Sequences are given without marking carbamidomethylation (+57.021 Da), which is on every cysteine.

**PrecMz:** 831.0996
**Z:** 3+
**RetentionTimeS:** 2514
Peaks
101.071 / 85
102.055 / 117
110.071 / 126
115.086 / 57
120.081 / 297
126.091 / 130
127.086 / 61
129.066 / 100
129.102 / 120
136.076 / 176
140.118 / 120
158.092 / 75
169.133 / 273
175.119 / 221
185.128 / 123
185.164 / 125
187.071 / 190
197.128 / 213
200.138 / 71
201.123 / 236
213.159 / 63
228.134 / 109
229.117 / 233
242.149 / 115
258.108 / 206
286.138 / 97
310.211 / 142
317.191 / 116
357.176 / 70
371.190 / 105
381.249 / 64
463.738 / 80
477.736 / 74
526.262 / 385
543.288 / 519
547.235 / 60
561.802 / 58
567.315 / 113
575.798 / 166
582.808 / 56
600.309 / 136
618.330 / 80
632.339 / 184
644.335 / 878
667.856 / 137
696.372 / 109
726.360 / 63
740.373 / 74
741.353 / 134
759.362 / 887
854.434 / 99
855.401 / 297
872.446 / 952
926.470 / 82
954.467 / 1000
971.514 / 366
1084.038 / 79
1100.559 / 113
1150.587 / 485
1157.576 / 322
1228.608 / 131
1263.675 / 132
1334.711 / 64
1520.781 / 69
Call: DLFAK(+27.99)HDVPVLAGEVIDTPEAAR (0.85)
Monoisotopic mass: 2490.2755 Da | Share of listed intensity explained: 90% | Protein: Succinate--CoA ligase [ADP-forming] subunit beta 1 (sucC1, Q9KY56) | Location: 10-32
Matched peaks: 954.467 b(8), 872.446 y(8), 759.362 y(7), 644.335 y(6), 543.288 y(5), 1150.587 b(10), 526.262 b(9)++, 971.514 y(9), 1157.576 y(11), 120.081 imm. F, 855.401 b(7), 169.133 int VP-CO, 201.123 a(2), 229.117 b(2), 175.119 y(1), 197.128 int VP, 258.108 int AGE, 187.071 int GE, 632.339 b(11)++, 575.798 b(10)++, 310.211 int PVL, 667.856 b(12)++, 741.353 y(7)-H2O, 1263.675 b(11), 1228.608 y(12), 110.071 imm. H, 185.164 int VL-CO, 185.128 int LA, 102.055 imm. E, 317.191 y(3), 242.149 int LAG, 1100.559 y(10), 567.315 int PVLAGE, 228.134 int AK(+27.99), 696.372 b(13)++, 371.190 int LAGE, 129.066 int AG, 854.434 y(8)-H2O, 286.138 int GEV, 101.071 int AG-CO, 926.470 a(8), 158.092 y(1)-NH3, 740.373 b(6), 477.736 b(8)++, 200.138 int AK(+27.99)-CO, 357.176 int AGEV, 1520.781 b(14), 1334.711 b(12), 381.249 int PVLA, 213.159 int VL

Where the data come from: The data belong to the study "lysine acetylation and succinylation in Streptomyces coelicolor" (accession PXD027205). Sample origin: Streptomyces coelicolor. The sample: strain: M145; material: mycelium cells; medium: TSB with 50 mM glucose; time: log phase, 2 days. The digest was prepared with trypsin. Spectra were recorded on Q Exactive HF-X using HCD fragmentation.